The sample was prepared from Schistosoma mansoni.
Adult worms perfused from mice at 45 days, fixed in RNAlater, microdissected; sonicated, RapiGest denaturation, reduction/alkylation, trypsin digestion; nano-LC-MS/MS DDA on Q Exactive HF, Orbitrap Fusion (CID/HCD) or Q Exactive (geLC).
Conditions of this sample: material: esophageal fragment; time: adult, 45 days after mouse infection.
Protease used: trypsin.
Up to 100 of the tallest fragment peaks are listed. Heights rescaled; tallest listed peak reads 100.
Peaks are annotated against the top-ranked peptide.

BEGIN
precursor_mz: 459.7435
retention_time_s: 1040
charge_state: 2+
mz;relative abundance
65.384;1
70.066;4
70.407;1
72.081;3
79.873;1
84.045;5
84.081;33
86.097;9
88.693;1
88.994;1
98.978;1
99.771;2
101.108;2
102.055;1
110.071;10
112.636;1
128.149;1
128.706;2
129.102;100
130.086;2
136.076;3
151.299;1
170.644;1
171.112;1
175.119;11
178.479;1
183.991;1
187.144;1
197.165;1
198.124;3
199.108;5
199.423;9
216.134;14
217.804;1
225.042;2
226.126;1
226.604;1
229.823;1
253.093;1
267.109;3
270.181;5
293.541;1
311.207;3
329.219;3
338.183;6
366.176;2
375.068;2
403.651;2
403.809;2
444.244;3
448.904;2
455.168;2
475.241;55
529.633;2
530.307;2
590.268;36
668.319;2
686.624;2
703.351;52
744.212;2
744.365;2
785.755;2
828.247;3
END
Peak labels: 475.241 is y(3); 703.351 is y(5); 590.268 is y(4); 84.081 is immonium K-NH3; 216.134 is b(2); 175.119 is y(1); 110.071 is immonium H; 86.097 is immonium L/I; 338.183 is y(2); 199.108 is b(2)-NH3; 329.219 is b(3); 136.076 is immonium Y; 311.207 is b(3)-H2O; 444.244 is b(4); 198.124 is b(2)-H2O; 744.365 is b(6); 366.176 is internal LDH; 101.108 is immonium K; 253.093 is internal DH
Peptide matches:
1. SKLDHYR | confident, 99%
Mods: none; Chemical formula: C40H63N13O12; Theoretical neutral mass: 917.4719 Da; Precursor mass error: +0.6 ppm; Intensity explained: 58%; Cleavages seen: 5 of 6; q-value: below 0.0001; Taxon: Schistosoma mansoni; Order taken from the database: S1-K2